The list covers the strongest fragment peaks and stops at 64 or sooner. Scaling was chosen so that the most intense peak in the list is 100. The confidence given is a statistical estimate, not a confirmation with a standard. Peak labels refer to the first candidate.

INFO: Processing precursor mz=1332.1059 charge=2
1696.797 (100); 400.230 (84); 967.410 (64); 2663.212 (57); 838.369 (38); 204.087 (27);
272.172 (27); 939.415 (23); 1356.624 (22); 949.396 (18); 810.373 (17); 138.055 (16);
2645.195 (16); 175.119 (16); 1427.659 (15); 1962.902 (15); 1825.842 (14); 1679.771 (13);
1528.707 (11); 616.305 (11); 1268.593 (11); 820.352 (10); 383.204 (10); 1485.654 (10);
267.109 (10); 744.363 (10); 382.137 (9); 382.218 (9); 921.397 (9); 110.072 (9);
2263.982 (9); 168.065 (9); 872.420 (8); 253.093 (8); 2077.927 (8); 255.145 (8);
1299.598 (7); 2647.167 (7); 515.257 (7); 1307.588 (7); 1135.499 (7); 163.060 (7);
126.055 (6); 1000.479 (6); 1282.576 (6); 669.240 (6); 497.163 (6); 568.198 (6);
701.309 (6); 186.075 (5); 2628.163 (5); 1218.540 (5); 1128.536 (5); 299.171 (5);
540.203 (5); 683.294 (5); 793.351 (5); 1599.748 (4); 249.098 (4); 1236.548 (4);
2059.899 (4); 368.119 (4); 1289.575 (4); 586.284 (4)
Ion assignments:
175.119,y1
272.172,y2
400.230,y3
515.257,y4
616.305,y5
744.363,y6
872.420,y7
1000.479,y8
1128.536,y9
1299.598,y11
1356.624,y12
1427.659,y13
1528.707,y14
1599.748,y15
1696.797,y16
1825.842,y17
1962.902,y18
2077.927,y19
299.171,b3
586.284,b6
701.309,b7
838.369,b8
967.410,b9
1135.499,b11
1236.548,b12
1307.588,b13
2263.982,b22
255.145,y2-NH3
382.218,y3-H2O
383.204,y3-NH3
1282.576,y11-NH3
1679.771,y16-NH3
2059.899,y19-H2O
683.294,b7-H2O
820.352,b8-H2O
949.396,b9-H2O
1218.540,b12-H2O
1289.575,b13-H2O
810.373,a8
939.415,a9
2663.212,precursor
249.098,internal HE-H2O
253.093,internal DH
267.109,internal HE
368.119,internal DDH
382.137,internal DHE
497.163,internal DDHE
110.072,imm. H
Best hit: LGQTADDHEPATAGGNQQQQTDQPR
Confidence in the match: 99%
Could also be: n/a
Mods: none
Formula: C106H167N37O44
Monoisotopic mass: 2662.1968 Da
Bond coverage: 19 of 24
Neutral mass: 2662.197 Da

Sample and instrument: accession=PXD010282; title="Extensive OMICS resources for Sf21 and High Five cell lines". The study's record names Spodoptera frugiperda and Trichoplusia ni. Recorded for this sample: strain: Sf21; material: cells; extract: tryptic peptides, high pH reversed-phase prefractionated; method: MaxQuant Andromeda peak list, HCD FTMS. Proteins were subjected to digestion with trypsin. Where isotope peaks gave a fragment's charge, it was converted to its singly charged m/z.